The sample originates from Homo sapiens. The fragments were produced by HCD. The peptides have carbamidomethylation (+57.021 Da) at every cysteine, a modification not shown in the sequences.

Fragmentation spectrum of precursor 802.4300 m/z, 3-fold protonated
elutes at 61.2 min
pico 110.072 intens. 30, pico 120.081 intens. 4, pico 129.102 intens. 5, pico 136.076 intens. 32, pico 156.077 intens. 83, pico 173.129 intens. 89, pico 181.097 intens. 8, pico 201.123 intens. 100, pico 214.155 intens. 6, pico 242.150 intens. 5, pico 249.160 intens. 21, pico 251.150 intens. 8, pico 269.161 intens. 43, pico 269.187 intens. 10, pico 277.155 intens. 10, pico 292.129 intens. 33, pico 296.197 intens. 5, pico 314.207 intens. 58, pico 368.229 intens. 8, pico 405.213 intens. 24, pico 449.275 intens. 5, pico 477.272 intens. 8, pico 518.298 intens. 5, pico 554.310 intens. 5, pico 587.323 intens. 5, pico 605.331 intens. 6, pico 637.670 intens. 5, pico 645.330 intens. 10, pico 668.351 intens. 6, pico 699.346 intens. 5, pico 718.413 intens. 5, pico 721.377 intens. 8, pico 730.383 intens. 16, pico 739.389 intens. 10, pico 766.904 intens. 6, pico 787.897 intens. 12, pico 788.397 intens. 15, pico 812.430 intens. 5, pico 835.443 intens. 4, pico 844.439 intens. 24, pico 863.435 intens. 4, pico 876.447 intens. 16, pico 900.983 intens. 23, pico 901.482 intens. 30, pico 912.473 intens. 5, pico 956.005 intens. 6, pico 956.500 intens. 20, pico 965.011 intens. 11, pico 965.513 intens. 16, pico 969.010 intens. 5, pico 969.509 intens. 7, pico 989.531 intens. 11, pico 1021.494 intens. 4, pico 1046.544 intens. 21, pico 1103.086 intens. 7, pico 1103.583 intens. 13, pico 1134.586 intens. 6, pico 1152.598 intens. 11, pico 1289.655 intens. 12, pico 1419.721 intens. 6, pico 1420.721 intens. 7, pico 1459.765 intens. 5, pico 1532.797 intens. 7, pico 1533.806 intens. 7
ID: SLLYQILDGIHYLHANWVLH, probability 99%
Modified residues: none | Monoisotopic mass: 2404.2692 Da | Precursor mass error: -0.4 ppm | Intensity explained: 88% | Cleavages seen: 17 of 19 | Measured neutral mass: 2404.268 Da
Fragment ions:
110.072 → imm. H
136.076 → imm. Y
156.077 → y_1
173.129 → a_2
201.123 → b_2
214.155 → int(QI-CO)
242.150 → int(QI)
249.160 → int(LY-CO)
251.150 → y_2-H2O
269.161 → y_2
277.155 → int(LY)
292.129 → int(YQ)
296.197 → b_3-H2O
314.207 → b_3
368.229 → y_3
405.213 → int(LYQ)
449.275 → a_4
477.272 → b_4
518.298 → int(LLYQ)
554.310 → y_4
587.323 → b_5-H2O
605.331 → b_5
645.330 → y_10++
668.351 → y_5
718.413 → b_6
730.383 → y_12++
739.389 → y_6
787.897 → y_13++
788.397 → y_13++ isotope
844.439 → y_14++
876.447 → y_7
900.983 → y_15++
901.482 → y_15++ isotope
956.005 → y_16-H2O++
956.500 → y_16-NH3++
965.011 → y_16++
965.513 → y_16++ isotope
989.531 → y_8
1046.544 → y_17++
1103.086 → y_18++
1103.583 → y_18++ isotope
1152.598 → y_9
1289.655 → y_10
1459.765 → y_12